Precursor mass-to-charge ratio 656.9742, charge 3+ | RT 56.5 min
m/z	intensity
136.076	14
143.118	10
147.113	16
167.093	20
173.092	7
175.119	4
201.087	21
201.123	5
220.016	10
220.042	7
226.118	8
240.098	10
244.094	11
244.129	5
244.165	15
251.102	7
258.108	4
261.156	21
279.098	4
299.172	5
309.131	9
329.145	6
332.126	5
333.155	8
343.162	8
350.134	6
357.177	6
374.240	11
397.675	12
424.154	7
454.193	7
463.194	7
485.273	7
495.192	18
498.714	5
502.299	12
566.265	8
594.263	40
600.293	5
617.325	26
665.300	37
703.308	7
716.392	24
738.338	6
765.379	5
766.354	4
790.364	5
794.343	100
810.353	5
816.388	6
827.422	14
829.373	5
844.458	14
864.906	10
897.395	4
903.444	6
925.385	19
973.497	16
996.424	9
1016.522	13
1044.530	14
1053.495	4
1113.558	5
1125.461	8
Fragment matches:
| m/z | ion |
|---|---|
| 794.343 | b_7 |
| 594.263 | b_5 |
| 665.300 | b_6 |
| 617.325 | y_5 |
| 716.392 | y_6 |
| 201.087 | int AE |
| 261.156 | y_2 |
| 167.093 | a_1 |
| 925.385 | b_8 |
| 495.192 | b_4 |
| 973.497 | y_8 |
| 147.113 | y_1 |
| 827.422 | y_7-NH3 |
| 844.458 | y_7 |
| 1044.530 | y_9 |
| 502.299 | y_4 |
| 397.675 | b_7^2+ |
| 374.240 | y_3 |
| 244.094 | int DQ |
| 240.098 | int EQ-H2O |
| 996.424 | b_9 |
| 309.131 | b_2 |
| 566.265 | a_5 |
| 1125.461 | b_10 |
| 333.155 | b_6^2+ |
| 343.162 | int QVD |
| 424.154 | b_3 |
| 485.273 | y_4-NH3 |
| 454.193 | b_8-H2O^2+ |
| 463.194 | b_8^2+ |
| 173.092 | int AE-CO |
| 329.145 | int AEQ |
| 357.177 | int EQV |
| 332.126 | int AEM |
| 498.714 | b_9^2+ |
| 244.129 | y_2-NH3 |
| 600.293 | y_5-NH3 |
| 258.108 | int EQ |
Peptide candidates: {"H(+57.02)NDAVAEMAEQVDQLNK": 0.60, "(+57.02)-HNDAVAEMAEQVDQLNK": 0.10}
The doubt is over which residue is modified.
Neutral mass: 1967.901 Da

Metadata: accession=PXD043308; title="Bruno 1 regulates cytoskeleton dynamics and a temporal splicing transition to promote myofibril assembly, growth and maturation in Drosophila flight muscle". The sample was taken from Drosophila melanogaster. Recorded for this sample: material: flight muscle. Protease: trypsin. Instrument: Q Exactive HF, HCD.